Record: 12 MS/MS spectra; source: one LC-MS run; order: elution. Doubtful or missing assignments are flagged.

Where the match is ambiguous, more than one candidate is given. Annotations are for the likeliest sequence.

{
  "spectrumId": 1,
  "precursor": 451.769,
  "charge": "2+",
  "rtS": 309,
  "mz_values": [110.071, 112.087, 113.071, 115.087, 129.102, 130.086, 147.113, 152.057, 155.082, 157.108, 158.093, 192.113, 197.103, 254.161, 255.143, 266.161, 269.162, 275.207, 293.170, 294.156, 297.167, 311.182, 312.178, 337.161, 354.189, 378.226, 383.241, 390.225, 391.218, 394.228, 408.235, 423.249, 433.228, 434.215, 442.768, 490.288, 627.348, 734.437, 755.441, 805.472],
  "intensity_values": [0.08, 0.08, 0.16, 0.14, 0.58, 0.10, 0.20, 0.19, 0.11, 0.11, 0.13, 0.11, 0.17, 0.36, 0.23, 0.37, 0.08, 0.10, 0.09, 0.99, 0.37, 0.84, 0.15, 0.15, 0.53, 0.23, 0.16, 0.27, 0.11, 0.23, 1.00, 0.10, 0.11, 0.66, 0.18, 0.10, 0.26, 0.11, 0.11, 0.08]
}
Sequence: no peptide assigned

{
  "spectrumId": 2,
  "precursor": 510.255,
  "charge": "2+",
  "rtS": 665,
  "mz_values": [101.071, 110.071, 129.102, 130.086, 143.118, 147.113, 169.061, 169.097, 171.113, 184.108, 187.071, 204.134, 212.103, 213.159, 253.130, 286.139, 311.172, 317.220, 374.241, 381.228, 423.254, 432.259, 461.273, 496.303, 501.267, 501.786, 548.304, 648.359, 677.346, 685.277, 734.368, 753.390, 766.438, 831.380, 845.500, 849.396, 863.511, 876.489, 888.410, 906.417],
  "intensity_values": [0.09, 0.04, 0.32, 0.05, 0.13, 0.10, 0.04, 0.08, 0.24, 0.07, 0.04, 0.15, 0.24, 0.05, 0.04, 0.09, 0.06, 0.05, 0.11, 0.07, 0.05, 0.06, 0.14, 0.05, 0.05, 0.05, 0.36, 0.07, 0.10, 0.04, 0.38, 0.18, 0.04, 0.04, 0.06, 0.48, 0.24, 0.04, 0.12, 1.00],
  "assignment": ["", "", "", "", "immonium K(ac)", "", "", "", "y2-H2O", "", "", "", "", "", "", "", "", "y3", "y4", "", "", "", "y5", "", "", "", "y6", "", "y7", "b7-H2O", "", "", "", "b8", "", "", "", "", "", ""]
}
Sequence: DGK[+42.0106]ESSGKAV
How sure: likely
Other possibilities: DK[+42.0106]GESSGKAV [unlikely]
The order of two neighbouring residues is in doubt.

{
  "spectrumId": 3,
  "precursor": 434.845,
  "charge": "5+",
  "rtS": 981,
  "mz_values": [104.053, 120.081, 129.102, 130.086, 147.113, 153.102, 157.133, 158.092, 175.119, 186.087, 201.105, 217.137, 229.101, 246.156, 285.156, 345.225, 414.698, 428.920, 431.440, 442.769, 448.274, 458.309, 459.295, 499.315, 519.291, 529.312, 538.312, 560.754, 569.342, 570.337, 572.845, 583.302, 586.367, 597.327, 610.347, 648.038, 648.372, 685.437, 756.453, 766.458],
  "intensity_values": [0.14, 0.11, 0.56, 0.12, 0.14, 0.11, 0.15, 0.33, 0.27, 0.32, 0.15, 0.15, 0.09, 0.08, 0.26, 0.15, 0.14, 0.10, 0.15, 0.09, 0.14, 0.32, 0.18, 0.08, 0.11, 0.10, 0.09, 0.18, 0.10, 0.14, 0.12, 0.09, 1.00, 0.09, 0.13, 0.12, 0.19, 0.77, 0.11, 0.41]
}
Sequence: unidentified

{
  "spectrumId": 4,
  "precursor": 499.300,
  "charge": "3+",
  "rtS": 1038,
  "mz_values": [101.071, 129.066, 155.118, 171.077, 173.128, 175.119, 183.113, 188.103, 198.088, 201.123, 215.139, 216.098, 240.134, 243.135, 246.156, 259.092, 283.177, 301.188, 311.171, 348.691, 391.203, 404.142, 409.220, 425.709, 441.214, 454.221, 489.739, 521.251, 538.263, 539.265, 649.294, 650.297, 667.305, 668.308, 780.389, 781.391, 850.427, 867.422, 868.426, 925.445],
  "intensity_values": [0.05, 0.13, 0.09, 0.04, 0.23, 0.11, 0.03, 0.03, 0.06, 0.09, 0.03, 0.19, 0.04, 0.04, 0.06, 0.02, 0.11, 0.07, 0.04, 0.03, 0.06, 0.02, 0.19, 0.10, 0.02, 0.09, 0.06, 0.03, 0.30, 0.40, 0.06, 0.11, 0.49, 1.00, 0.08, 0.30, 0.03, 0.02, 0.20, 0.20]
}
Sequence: no reliable match
A peptide near this m/z would explain some peaks: AGSLEEYAR (2+), giving b2 129.066, y1 175.119, b3 216.098, y2 246.156, y3 409.220, y4 538.263, y5 667.305, y6 780.389, y7 867.422

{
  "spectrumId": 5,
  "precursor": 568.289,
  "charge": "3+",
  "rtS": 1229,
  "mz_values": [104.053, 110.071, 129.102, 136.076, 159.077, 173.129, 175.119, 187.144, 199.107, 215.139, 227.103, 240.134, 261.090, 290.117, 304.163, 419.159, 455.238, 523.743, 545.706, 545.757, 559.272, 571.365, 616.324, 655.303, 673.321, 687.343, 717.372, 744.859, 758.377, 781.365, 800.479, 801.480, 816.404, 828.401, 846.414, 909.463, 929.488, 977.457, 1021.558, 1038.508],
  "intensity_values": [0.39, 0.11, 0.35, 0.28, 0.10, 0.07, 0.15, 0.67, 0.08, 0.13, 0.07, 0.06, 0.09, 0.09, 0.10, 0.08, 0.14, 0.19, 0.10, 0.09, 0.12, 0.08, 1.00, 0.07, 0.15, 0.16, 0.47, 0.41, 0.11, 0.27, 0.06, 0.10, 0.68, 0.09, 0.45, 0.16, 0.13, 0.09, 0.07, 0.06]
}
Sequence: no peptide assigned

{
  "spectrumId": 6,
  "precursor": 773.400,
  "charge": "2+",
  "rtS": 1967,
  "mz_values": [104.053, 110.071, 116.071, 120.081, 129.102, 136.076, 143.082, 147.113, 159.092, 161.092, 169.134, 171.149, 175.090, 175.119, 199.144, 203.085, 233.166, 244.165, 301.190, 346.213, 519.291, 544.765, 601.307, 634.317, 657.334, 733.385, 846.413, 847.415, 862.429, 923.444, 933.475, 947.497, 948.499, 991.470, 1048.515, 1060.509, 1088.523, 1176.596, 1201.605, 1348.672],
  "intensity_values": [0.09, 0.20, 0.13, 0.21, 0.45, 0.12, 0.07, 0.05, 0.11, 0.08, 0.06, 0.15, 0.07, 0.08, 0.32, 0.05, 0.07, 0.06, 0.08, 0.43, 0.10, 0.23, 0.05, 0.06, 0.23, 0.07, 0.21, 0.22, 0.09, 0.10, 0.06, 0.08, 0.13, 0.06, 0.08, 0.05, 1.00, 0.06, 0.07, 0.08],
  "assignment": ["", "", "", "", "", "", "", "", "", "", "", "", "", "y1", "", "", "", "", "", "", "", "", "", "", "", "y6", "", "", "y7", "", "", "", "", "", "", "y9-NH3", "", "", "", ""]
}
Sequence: KGEPGKSEEEKTAR
How sure: possible
Other possibilities: GMREVVEAGTGGRAR [unlikely]
More than one peptide fits the precursor and some of the fragments.

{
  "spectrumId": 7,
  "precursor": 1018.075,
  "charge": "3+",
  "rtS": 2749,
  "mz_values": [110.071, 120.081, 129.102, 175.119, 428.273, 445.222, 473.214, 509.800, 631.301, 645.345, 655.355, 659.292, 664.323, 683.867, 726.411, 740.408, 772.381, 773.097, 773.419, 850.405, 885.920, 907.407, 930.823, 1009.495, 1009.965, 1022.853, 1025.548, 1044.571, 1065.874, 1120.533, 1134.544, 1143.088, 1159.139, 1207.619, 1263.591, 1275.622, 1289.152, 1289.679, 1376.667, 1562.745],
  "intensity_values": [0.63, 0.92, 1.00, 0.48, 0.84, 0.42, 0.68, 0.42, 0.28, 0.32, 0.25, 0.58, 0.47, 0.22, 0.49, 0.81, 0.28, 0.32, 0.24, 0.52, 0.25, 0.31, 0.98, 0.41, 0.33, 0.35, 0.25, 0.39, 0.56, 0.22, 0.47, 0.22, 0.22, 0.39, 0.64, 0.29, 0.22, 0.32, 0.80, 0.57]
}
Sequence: no peptide assigned

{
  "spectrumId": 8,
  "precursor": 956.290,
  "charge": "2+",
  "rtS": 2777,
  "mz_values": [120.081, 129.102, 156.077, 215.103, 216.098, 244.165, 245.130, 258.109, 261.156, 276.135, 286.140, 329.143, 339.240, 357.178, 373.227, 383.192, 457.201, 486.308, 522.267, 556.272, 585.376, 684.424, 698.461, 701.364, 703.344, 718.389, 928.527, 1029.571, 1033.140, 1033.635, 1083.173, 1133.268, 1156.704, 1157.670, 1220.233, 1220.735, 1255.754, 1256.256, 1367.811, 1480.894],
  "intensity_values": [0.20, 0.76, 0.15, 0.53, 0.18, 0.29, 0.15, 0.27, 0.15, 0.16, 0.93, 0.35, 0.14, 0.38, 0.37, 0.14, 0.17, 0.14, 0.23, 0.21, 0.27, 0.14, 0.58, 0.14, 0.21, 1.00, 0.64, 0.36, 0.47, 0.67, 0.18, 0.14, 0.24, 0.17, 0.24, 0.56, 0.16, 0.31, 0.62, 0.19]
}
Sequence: unknown
A peptide near this m/z would explain some peaks: VDAAAGAFVPFKLVLPLKTPIPVNFNK (3+), giving b2 215.103, y2 261.156, b3 286.140, b4 357.178, y4 522.267, b7 556.272, b8 703.344, y6 718.389, y8 928.527, y9 1029.571, y10 1157.670, y12 1367.811, y13 1480.894

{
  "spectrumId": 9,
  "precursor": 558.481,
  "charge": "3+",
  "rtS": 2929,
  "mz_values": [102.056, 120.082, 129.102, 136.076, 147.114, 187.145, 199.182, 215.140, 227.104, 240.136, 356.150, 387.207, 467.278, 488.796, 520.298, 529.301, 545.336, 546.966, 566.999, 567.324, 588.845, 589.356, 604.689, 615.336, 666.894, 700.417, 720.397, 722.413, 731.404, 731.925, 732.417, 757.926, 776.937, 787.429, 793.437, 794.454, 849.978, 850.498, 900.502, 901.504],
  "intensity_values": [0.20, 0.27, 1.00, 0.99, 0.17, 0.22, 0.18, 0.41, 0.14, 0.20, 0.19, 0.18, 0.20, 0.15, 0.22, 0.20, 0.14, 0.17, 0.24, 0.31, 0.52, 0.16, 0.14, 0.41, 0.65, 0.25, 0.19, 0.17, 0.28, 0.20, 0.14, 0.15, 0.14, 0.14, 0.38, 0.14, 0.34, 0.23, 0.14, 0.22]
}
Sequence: unknown

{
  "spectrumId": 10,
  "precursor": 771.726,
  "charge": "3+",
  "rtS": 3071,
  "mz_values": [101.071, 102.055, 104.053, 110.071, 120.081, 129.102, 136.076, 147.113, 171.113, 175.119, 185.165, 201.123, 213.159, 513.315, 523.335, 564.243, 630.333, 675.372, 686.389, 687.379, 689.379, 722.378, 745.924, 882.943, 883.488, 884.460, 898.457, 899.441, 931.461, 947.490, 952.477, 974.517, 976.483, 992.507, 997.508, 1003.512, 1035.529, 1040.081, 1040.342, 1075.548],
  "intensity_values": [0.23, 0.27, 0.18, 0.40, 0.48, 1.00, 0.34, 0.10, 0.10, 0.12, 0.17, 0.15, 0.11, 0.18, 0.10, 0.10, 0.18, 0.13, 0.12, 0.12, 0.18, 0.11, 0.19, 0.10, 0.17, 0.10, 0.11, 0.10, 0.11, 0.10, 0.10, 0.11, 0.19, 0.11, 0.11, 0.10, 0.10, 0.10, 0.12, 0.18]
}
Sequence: no reliable match

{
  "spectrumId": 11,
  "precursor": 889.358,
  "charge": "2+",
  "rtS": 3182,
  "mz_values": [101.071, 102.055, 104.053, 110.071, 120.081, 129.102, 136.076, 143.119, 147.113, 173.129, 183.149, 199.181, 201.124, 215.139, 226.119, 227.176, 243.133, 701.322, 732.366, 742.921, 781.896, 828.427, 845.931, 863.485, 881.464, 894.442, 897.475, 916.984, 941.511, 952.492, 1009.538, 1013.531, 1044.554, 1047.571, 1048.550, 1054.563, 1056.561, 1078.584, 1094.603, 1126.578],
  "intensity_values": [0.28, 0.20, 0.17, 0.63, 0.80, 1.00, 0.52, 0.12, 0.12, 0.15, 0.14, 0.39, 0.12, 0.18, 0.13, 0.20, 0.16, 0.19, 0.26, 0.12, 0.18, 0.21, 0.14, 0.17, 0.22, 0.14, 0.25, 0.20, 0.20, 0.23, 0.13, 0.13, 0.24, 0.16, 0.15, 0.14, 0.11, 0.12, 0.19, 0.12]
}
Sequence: no peptide assigned

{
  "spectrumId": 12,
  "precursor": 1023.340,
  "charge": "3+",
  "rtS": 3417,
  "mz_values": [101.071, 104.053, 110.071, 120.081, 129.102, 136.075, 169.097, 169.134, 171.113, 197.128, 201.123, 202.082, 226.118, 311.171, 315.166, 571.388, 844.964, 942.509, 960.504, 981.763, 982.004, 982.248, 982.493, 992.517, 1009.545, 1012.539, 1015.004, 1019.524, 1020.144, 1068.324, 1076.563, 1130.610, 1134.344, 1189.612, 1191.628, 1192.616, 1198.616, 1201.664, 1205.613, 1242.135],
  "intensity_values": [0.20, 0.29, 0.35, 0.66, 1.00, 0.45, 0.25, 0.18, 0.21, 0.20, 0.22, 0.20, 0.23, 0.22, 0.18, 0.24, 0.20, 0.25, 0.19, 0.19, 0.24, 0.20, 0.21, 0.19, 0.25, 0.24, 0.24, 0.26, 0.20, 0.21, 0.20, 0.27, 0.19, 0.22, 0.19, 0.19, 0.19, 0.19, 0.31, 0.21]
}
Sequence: unidentified

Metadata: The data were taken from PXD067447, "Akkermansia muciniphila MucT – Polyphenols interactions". The sample originates from Akkermansia muciniphila ATCC BAA-835. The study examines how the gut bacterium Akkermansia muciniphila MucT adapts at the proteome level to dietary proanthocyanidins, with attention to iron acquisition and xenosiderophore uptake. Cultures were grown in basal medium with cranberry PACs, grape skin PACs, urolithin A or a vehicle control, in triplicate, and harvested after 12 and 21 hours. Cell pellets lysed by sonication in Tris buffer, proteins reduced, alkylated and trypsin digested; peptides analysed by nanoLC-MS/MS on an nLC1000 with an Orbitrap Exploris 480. Experimental condition: strain: MucT (ATCC BAA-835); material: cells; medium: basal medium; treatment: vehicle control; time: 21 h. The protease here was trypsin. Instrument: Orbitrap Exploris 480, HCD.